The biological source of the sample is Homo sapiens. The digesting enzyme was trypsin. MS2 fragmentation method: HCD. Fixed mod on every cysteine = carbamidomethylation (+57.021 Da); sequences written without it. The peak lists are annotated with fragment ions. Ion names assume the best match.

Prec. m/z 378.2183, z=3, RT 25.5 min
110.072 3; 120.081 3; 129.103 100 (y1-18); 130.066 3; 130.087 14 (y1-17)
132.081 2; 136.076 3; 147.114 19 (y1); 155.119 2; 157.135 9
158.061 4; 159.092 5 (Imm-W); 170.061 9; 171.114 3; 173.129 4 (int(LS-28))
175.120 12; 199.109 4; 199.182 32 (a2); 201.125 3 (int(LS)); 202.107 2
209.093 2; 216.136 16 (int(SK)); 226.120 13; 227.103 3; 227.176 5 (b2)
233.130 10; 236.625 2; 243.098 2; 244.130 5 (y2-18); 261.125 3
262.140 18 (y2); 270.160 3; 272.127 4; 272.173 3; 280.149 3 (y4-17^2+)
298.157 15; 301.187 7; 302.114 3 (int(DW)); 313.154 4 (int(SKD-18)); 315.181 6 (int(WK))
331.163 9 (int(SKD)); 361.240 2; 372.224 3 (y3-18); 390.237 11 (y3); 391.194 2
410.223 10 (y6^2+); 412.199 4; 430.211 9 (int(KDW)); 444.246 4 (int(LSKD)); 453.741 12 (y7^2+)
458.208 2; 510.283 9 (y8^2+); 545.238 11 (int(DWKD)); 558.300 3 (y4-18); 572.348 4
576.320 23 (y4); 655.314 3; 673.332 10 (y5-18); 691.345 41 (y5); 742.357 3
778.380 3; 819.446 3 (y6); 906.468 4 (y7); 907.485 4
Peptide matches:
* LLSKDWKDK | 0.99
Calculated monoisotopic mass: 1131.6288 Da
Matched intensity: 72%
From protein: Transcription factor SOX-5 (SOX5, P35711)
Location: 168-176
Precursor neutral mass: 1131.633 Da
Order not fixed by the main ion series: none